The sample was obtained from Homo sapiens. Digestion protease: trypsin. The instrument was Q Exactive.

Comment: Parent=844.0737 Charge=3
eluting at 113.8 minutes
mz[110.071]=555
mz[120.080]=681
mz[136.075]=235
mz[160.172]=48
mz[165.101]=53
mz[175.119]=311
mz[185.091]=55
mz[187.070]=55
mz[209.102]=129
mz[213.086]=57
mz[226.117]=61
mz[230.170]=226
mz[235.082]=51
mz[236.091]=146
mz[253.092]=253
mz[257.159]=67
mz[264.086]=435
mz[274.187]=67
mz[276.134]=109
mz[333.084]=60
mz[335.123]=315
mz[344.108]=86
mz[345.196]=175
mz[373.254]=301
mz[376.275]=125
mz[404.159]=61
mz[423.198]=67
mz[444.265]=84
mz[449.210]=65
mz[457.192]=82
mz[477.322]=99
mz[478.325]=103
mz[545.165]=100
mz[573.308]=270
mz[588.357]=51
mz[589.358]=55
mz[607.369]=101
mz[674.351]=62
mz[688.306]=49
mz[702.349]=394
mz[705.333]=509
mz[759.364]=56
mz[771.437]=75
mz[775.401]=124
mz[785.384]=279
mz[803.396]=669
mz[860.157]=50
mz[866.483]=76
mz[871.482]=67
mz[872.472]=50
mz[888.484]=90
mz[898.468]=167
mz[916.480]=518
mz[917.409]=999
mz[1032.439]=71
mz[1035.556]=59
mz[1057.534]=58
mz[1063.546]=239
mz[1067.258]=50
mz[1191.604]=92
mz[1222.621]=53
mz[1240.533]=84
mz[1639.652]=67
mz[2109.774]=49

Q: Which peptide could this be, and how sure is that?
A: [TMT6plex]-DVEETLFQVAHDPDC[Carbamidomethyl]GDVVR
Conf.: 99%

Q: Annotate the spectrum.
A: 110.071 Imm-H, 120.080 Imm-F, 175.119 y1, 185.091 internal-DP-CO, 209.102 internal-AH, 213.086 internal-DP, 230.170 whole tag, 253.092 internal-HD, 257.159 y2-NH3, 274.187 y2, 276.134 internal-FQ, 333.084 internal-DC[Carbamidomethyl]G, 345.196 b1, 373.254 y3, 423.198 internal-VAHD, 444.265 b2, 545.165 internal-PDC[Carbamidomethyl]GD, 573.308 b3, 674.351 a4, 688.306 y6-NH3, 702.349 b4, 705.333 y6, 775.401 a5, 785.384 b5-H2O, 803.396 b5, 888.484 a6, 898.468 b6-H2O, 916.480 b6, 917.409 y8, 1032.439 y9, 1035.556 a7, 1063.546 b7, 1191.604 b8, 1240.533 y11

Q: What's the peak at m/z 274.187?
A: Assignment for m/z 274.187: y2, i.e. the last 2 residues (VR), charge 1+.

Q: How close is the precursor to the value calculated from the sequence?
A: The calculated m/z is 844.0742, so the error is -0.6 ppm.

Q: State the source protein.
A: Phosphatidate cytidylyltransferase, mitochondrial (TAMM41, Q96BW9), residues 271 to 290.

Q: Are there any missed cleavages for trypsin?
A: No.